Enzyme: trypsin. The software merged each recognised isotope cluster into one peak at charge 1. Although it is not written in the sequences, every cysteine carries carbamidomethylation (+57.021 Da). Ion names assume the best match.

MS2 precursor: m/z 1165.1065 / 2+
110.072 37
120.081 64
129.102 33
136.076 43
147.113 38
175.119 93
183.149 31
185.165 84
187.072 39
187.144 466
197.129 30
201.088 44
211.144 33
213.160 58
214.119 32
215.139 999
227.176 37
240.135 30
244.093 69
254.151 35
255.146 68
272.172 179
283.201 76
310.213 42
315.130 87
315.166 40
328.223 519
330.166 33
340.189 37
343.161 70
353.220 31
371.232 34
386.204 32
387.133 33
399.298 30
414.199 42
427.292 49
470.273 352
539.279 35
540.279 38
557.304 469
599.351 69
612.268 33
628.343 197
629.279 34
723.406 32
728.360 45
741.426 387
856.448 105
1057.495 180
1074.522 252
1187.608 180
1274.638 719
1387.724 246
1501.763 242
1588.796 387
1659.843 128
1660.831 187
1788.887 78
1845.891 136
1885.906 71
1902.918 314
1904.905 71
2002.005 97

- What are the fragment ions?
  y1 +R at 175.119, y2 +P at 272.172, y4 +PT at 470.273, y5 +S at 557.304, y6 +A at 628.343, y8 +DL at 856.448, y9 +W(diox) at 1074.522, y10 +I at 1187.608, y11 +S at 1274.638, y12 +L at 1387.724, y13 +N at 1501.763, y15 +AS at 1659.843, y16 +E at 1788.887, y17 +G at 1845.891, y18 +G at 1902.918, y19 +V at 2002.005, b2 +TL at 215.139, b3 +I at 328.223, b4 +V at 427.292, b15 at 1588.796, y2-NH3 at 255.146, y5-NH3 at 540.279, y9-NH3 at 1057.495, y18-NH3 at 1885.906, b2-H2O at 197.129, b3-H2O at 310.213, b8-H2O at 723.406, a2 at 187.144, a4 at 399.298, internal IV-CO at 185.165, internal GE at 187.072, internal EA at 201.088, internal IV at 213.160, internal VGG at 214.119, internal LI at 227.176, internal GGE at 244.093, internal GGEA at 315.130, internal SNL at 315.166, internal VGGE at 343.161, internal ASNL at 386.204

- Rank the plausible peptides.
  TLIVGGEASNLSIW(diox)DLASPTPR (good)

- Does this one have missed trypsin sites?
  No missed cleavages.

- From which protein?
  Protein groucho isoform X1 (LOC118274399, A0A9R0E9Y5, Spodoptera frugiperda), residues 494 to 515 (not unique: other genes encoding it, 5).

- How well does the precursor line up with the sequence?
  The calculated value is m/z 1165.1053, and the resulting error is +1.0 ppm.

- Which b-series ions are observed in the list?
  b2, b3, b4 and b15.